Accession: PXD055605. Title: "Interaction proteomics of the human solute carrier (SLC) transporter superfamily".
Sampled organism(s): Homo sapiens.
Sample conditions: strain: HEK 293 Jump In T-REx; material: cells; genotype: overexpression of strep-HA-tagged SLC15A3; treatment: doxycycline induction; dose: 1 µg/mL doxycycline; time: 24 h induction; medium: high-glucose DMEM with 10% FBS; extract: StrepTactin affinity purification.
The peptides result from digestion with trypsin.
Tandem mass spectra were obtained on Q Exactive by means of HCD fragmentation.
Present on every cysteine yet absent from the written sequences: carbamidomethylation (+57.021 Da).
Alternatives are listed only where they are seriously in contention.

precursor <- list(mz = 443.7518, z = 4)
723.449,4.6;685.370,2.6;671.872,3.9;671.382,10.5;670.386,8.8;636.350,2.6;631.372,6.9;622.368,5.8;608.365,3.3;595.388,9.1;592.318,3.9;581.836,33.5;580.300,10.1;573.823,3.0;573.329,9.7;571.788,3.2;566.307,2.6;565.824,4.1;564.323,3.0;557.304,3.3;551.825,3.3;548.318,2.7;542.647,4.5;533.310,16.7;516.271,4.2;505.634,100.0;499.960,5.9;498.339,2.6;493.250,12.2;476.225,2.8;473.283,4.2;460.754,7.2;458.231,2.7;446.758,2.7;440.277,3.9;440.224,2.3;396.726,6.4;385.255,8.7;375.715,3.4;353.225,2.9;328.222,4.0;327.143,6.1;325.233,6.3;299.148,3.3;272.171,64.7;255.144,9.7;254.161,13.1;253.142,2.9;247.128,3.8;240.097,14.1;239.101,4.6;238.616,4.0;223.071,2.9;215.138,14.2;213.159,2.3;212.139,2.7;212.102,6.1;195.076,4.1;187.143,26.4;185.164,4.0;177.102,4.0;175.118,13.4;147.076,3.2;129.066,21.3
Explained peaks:
175.12: y1
272.17: y2
385.26: y3
498.34: y4
595.39: y5
723.45: y6
440.28: y7²⁺
533.31: y9²⁺
581.84: y10²⁺
631.37: y11²⁺
473.28: y12³⁺
505.63: y13³⁺
548.32: y14³⁺
254.16: y2-H2O
255.14: y2-NH3
622.37: y11-H2O²⁺
240.10: b2-H2O
493.25: b4-H2O
247.13: b4-H2O²⁺
592.32: b5-H2O
516.27: b9-H2O²⁺
580.30: b10-H2O²⁺
685.37: b12-H2O²⁺
440.22: int. PGER
Best match: EQPRVPGERQPLLPR (very strong, 99%)
Modifications: none
Elemental formula: C77H130N26O22
Calculated mass: 1770.9853 Da
Explained intensity: 61%
Cleavages seen: 13 of 14
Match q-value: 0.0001
Organism: Homo sapiens
Measured neutral mass: 1770.978 Da
Residues the ladder does not order: G7-E8